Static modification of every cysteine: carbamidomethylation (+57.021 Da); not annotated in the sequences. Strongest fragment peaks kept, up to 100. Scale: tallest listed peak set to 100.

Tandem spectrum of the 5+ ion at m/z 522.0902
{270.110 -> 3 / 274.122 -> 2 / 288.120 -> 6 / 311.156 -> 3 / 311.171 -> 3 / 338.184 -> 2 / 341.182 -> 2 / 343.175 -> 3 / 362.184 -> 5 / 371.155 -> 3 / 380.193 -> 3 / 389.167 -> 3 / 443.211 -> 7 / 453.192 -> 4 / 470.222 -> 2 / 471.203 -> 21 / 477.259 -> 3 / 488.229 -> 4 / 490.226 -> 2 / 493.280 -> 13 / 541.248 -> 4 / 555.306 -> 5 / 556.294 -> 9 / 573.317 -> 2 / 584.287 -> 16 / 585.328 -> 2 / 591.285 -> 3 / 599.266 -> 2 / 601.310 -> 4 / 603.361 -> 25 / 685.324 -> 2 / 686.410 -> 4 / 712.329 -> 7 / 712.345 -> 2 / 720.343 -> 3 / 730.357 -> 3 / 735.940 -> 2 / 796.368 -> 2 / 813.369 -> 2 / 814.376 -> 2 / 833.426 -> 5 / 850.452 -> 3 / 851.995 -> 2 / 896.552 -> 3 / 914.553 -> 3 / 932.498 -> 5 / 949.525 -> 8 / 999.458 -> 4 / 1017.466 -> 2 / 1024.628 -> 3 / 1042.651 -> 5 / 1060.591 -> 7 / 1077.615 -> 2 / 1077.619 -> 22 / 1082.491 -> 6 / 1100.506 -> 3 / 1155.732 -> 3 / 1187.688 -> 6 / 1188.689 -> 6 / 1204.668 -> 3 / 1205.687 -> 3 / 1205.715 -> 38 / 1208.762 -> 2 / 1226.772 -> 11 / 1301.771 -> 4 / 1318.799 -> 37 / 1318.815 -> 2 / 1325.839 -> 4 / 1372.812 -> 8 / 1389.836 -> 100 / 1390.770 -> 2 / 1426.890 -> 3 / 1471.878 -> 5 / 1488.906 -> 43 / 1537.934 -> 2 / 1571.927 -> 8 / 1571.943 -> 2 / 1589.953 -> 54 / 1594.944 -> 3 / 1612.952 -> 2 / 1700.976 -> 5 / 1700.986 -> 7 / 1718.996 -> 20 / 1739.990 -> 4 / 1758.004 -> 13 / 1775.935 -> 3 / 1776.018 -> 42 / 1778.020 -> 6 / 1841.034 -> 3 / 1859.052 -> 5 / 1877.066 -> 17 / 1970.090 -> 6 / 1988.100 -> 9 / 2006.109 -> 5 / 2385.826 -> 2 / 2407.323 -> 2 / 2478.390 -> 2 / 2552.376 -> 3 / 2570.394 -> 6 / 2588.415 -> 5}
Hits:
  QAKCLETGETVAIKKVLQDRRY (confidence 0.99)
Modifications: only the fixed ones
Precursor error: +5.2 ppm
Explained intensity: 72%
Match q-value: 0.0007
Order not fixed by the main ion series: Q1-A2, K3-C4, L17-R20, R21-Y22
Peak labels: y2 at 338.18, y6 at 850.45, y7 at 949.53, y8 at 1077.62, y9 at 1205.72, y9++ at 603.36, y10 at 1318.80, y11 at 1389.84, y12 at 1488.91, y13 at 1589.95, y14 at 1719.00, y15 at 1776.02, y16 at 1877.07, y17 at 2006.11, y20 at 2407.32, b4 at 488.23, b5 at 601.31, b6 at 730.36, b9 at 1017.47, y3-NH3 at 477.26, y5-NH3 at 720.34, y6-NH3 at 833.43, y7-NH3 at 932.50, y8-NH3 at 1060.59, y9-NH3 at 1188.69, y10-NH3 at 1301.77, y11-NH3 at 1372.81, y11-H2O++ at 686.41, y12-NH3 at 1471.88, y13-H2O at 1571.94, y14-H2O at 1700.98, y15-H2O at 1758.00, y16-H2O at 1859.05, y17-H2O at 1988.10, b3-NH3 at 311.17, b4-H2O at 470.22, b4-NH3 at 471.20, b5-NH3 at 584.29, b6-H2O at 712.35, b7-NH3 at 814.38, b9-H2O at 999.46, b10-H2O at 1100.51, b21-NH3++ at 1204.67, a5 at 573.32, int(ETG-H2O) at 270.11, int(CL) at 274.12, int(ETG) at 288.12, int(TGET) at 389.17, int(QDRR) at 556.29

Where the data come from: The sample analysed here came from Arabidopsis thaliana. The study maps in vitro phosphorylation sites of the Arabidopsis phosphatase BSU1 (Kelch domain, phosphatase domain and full-length protein) expressed in baculovirus-infected insect cells. The proteins were analysed alone (control) or after incubation with the GSK3 kinase BIN2 expressed in E. coli, with ATP and MgCl2. For digestion, chymotrypsin was used.